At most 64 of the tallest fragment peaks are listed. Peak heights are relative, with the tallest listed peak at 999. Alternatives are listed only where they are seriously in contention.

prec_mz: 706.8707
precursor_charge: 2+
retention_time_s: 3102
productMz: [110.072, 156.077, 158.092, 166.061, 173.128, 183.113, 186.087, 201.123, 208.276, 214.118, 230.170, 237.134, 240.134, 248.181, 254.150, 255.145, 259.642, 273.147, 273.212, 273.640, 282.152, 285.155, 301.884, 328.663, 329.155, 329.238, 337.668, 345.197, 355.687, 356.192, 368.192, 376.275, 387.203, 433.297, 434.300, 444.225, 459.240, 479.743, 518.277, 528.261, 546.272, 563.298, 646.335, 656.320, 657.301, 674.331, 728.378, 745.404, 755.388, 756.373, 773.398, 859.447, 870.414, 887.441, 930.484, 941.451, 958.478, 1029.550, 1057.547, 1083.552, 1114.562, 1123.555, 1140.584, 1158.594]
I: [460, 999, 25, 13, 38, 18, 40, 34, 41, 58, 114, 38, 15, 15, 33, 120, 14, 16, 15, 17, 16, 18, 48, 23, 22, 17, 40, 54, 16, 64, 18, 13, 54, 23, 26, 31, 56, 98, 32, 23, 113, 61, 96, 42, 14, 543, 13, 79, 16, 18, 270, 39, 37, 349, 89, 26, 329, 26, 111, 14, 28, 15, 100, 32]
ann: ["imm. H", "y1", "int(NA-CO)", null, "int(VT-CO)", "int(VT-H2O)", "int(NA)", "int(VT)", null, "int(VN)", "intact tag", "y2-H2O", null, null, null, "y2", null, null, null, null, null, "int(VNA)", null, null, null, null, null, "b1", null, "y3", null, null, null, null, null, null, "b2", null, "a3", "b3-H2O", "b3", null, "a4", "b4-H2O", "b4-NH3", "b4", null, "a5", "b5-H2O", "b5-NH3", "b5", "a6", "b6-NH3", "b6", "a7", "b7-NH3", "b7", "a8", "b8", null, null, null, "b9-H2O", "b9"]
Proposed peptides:
1) [TMT6plex]-DNSQVNAVTVH - high
Chemical formula: C56[13C]4H98N17[15N]O21
Monoisotopic mass: 1411.7258 Da
Precursor error: +0.7 ppm
Bonds covered: 10 of 10
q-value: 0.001
Protein match: Caveolae-associated protein 2 (Cavin2, Q63918)
Residues: 49-59
Taxon: Mus musculus

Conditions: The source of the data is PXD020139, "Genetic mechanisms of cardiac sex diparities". Species: Mus musculus. Sample details: material: heart; mixed conditions: sexes and strains or genotypes in one TMT set; fraction: 3. Proteolysis: trypsin. Run on Q Exactive HF, fragmented with HCD.